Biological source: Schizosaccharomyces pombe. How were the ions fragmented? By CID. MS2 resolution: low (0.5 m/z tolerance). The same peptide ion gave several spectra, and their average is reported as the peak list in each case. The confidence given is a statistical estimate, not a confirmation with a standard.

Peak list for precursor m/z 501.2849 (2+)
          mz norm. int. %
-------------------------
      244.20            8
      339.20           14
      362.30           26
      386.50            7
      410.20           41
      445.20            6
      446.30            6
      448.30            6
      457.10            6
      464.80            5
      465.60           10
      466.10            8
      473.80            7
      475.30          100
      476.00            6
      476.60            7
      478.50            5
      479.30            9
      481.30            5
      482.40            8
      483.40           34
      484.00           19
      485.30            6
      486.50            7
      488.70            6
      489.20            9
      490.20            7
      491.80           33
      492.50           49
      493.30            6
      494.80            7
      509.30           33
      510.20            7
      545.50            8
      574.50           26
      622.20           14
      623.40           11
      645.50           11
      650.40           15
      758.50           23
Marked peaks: 362.30 y3 +SQK, 475.30 y4 +L, 574.50 y5 +V, 645.50 y6 +A, 758.50 y7 +L, 244.20 b2 +EN, 339.20 b3-H2O, 410.20 b4-H2O, 509.30 b5-H2O, 492.50 p-H2O++, 510.20 b5-H2O iso1
Peptide: ENLAVLSQK (near certain)
Formula: C43H76N12O15
Matched intensity: 55%
From protein: Probable ADP-ribosylation factor-binding protein C25H2.16c (SPBC25H2.16c, P87157)
Protein positions: 156-164
Order not shown by the fragments: E1-N2, S7-K9